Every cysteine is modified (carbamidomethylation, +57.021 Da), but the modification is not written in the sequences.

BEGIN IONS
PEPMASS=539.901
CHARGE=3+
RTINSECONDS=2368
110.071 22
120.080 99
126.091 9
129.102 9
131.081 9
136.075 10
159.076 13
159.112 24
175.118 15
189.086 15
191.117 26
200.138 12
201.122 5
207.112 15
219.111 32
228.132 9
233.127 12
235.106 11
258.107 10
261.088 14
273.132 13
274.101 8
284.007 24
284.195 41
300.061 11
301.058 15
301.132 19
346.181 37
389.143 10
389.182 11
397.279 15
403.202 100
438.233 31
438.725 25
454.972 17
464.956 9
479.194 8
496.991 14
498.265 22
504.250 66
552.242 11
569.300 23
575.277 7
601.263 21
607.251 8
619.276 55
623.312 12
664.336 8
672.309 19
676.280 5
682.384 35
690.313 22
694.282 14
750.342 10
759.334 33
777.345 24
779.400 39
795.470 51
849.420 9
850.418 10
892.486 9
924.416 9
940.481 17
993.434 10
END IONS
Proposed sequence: FAMEQSFSADTGGGGR
Match confidence: secure, 99%
Formula: C67H100N20O25S
Calculated mass: 1616.6889 Da
Source protein: E3 ubiquitin-protein ligase UBR4 (UBR4, Q5T4S7)
Position in protein: 4968-4983
Neutral mass: 1616.681 Da
Peak identities: 403.202 (y5); 120.080 (immonium F); 504.250 (y6); 619.276 (y7); 346.181 (y4); 759.334 (y9-H2O); 219.111 (b2); 191.117 (a2); 777.345 (y9); 690.313 (y8); 601.263 (y7-H2O); 672.309 (y8-H2O); 175.118 (y1); 207.112 (int SF-CO); 694.282 (b6); 261.088 (int ME); 159.076 (int SA); 235.106 (int SF); 993.434 (y11-H2O); 258.107 (int EQ); 131.081 (int SA-CO); 924.416 (y10); 274.101 (int SAD); 479.194 (b4); 607.251 (b5)

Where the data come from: Sample organism: Homo sapiens. Digestion was done with trypsin. Ions fragmented via HCD.